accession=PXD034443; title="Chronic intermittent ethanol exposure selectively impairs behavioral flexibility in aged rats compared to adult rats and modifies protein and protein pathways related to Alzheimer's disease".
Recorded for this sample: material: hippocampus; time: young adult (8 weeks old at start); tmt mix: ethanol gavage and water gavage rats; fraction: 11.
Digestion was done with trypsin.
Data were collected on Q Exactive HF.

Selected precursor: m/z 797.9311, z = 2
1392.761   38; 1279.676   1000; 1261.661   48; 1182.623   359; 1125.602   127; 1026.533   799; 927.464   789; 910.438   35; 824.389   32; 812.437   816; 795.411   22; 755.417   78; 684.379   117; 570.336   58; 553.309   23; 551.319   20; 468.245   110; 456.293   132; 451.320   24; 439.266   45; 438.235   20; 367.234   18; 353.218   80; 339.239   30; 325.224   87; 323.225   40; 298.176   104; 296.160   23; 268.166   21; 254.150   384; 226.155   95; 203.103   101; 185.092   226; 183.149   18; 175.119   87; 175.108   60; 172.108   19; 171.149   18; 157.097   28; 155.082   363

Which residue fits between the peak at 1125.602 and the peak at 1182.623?
The interval measures 57.021 and matches glycine (G), residue mass 57.021.

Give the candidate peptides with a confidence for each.
TTLPGVVDGANNPAIR
Match probability: 99%

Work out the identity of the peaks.
155.082 is int. PG | 157.097 is int. GV | 175.108 is a2 | 175.119 is y1 | 185.092 is b2-H2O | 203.103 is b2 | 254.150 is int. PGV | 268.166 is int. LPG | 298.176 is b3-H2O | 353.218 is int. PGVV | 367.234 is int. LPGV | 439.266 is y4-NH3 | 456.293 is y4 | 468.245 is int. PGVVD | 551.319 is b6-H2O | 553.309 is y5-NH3 | 570.336 is y5 | 684.379 is y6 | 755.417 is y7 | 795.411 is y8-NH3 | 812.437 is y8 | 910.438 is y9-NH3 | 927.464 is y9 | 1026.533 is y10 | 1125.602 is y11 | 1182.623 is y12 | 1261.661 is y13-H2O | 1279.676 is y13 | 1392.761 is y14

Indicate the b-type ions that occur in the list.
b2.

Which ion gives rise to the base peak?
The ion at m/z 1279.676 is y13, corresponding to the last 13 residues (PGVVDGANNPAIR), charge 1+.

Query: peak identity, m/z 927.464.
The peak at m/z 927.464 is the ion y9, which here means the last 9 residues (DGANNPAIR), charge 1+.